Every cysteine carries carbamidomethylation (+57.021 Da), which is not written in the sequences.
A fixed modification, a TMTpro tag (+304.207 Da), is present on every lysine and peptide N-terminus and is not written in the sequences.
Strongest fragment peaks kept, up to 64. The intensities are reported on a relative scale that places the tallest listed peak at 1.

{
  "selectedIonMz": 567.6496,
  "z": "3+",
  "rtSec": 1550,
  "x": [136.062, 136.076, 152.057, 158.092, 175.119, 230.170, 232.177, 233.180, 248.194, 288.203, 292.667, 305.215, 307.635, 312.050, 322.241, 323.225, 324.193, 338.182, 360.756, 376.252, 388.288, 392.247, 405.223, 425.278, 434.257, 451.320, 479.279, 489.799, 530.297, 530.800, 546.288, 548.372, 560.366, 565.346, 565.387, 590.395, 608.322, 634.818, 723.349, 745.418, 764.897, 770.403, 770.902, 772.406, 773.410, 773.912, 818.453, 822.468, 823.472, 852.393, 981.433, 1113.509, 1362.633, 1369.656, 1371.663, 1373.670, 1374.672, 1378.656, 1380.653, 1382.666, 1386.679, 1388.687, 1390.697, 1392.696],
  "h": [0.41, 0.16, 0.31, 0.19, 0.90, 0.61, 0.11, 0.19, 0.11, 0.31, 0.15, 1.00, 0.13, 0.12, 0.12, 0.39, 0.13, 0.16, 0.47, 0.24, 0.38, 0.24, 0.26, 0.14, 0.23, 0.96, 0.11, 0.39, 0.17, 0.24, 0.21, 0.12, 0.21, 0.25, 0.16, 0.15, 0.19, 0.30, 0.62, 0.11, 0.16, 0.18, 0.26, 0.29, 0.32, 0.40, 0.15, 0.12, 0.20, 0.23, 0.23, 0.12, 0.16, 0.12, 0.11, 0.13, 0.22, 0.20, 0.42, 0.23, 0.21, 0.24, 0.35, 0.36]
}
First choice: SSEDEELRK - 99%
PTMs: only the fixed ones
Calculated monoisotopic mass: 1699.9238 Da
Precursor error: +1.9 ppm
Explained intensity: 28%
Cleavages seen: 7 of 8
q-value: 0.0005
Protein match: Serine/threonine-protein phosphatase 1 regulatory subunit 10 (Ppp1r10, Q80W00)
Location: 123-131
Measured neutral mass: 1699.927 Da
Residues whose order the peaks leave open: L7-R8
Identified fragments: 305.215 is whole tag; 451.320 is y1; 723.349 is b4; 360.756 is y3(2+); 489.799 is y5(2+); 392.247 is b1; 852.393 is b5; 981.433 is b6; 608.322 is b3; 590.395 is y2-NH3; 425.278 is y4(2+); 479.279 is b2

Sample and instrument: Taxon: Mus musculus. Recorded for this sample: run type: fraction series; material: leukemia cells from xenograft; health: CRLF2-rearranged Ph-like B-cell acute lymphoblastic leukemia; treatment: ruxolitinib in vivo; extract: TiO2 phosphopeptide enrichment; mixed channels: ruxolitinib 0, 3, 7, 28, 56 days in two xenograft models; fraction: 7. Proteolysis was carried out with trypsin. Data were collected with HCD fragmentation on Q Exactive HF.